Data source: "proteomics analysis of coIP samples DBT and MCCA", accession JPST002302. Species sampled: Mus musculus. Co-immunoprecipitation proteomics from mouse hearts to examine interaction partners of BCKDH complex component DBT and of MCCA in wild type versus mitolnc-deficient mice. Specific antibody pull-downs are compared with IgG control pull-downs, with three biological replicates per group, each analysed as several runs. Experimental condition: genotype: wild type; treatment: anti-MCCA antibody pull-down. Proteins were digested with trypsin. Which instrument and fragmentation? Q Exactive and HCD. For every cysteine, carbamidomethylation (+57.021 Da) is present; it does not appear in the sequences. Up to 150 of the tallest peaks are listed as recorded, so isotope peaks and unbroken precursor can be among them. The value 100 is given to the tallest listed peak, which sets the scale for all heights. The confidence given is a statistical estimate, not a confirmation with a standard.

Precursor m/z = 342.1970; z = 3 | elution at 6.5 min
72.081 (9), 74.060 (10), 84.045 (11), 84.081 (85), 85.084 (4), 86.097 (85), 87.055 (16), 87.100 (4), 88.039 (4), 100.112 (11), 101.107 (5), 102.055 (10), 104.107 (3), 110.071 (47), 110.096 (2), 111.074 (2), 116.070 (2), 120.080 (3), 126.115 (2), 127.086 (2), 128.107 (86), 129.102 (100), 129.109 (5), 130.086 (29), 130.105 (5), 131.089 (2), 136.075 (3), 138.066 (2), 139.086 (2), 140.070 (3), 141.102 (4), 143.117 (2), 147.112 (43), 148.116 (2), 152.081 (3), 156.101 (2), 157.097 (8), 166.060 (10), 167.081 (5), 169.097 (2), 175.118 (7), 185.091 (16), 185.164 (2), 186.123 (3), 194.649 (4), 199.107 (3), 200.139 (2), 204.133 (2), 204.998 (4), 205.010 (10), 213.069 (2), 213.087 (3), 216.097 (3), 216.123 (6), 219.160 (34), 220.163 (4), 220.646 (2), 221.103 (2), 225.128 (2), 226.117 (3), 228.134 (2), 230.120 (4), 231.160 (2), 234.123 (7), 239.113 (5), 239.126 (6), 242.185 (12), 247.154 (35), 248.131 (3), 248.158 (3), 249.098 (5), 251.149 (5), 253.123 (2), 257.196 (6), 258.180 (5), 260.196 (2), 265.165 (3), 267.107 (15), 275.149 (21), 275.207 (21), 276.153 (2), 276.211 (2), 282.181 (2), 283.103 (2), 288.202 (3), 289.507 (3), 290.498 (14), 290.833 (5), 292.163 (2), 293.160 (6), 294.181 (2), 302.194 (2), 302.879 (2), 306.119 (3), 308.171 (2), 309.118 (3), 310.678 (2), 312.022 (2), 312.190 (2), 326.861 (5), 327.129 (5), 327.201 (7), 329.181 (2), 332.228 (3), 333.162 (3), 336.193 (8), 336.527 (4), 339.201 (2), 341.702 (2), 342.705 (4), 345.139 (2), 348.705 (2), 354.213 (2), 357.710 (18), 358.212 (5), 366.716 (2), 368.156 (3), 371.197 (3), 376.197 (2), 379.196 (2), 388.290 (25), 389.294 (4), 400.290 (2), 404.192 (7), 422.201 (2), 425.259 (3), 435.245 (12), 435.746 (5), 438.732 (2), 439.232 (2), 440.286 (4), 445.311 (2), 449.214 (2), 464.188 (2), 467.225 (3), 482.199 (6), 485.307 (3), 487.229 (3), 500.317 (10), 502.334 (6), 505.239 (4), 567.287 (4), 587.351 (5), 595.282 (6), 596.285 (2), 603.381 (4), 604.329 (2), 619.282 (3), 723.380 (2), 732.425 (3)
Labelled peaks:
74.060 y1²⁺
84.045 imm(E-H2O)
84.081 imm(K-NH3)
85.084 imm(K-NH3)+i
86.097 imm(L/I)
87.055 imm(N)
87.100 imm(L/I)+i
101.107 imm(K)
102.055 imm(E)
110.071 imm(H)
111.074 imm(H)+i
128.107 a1
129.102 y1-H2O
129.109 a1+i
130.086 y1-NH3
130.105 y1-H2O+i
131.089 y1-NH3+i
147.112 y1
148.116 y1+i
156.101 b1
194.649 y3²⁺
200.139 int. NL-CO
216.097 int. TN
228.134 int. NL
239.113 int. HE-CO
242.185 int. LK
249.098 int. HE-H2O
253.123 b4-H2O²⁺
257.196 y2-H2O
258.180 y2-NH3
265.165 a2
267.107 int. HE
275.149 b2-H2O
275.207 y2
276.153 b2-H2O+i
276.211 y2+i
290.498 y7³⁺
290.833 y7³⁺+i
293.160 b2
302.194 y5²⁺
327.129 int. ETN-H2O
329.181 int. TNL
336.193 prec-H2O³⁺
336.527 prec-H2O³⁺+i
345.139 int. ETN
357.710 y6-H2O²⁺
358.212 y6-H2O²⁺+i
366.716 y6²⁺
368.156 int. HET
388.290 y3
389.294 y3+i
404.192 b3-H2O
422.201 b3
435.245 y7²⁺
435.746 y7²⁺+i
482.199 int. HETN
485.307 y4-NH3
502.334 y4
505.239 b4-H2O
603.381 y5
619.282 b5-H2O
732.425 y6
Ranked matches:
* [Acetyl]-IHETNLKK, probability 0.90
Chemical formula: C45H77N13O14
Precursor mass error: -2.1 ppm
Share of listed intensity explained: 69%
Bonds covered: 7 of 7
Source protein: Aconitate hydratase, mitochondrial (Aco2, Q99KI0)
Protein's organism: Mus musculus
Order not fixed by the main ion series: none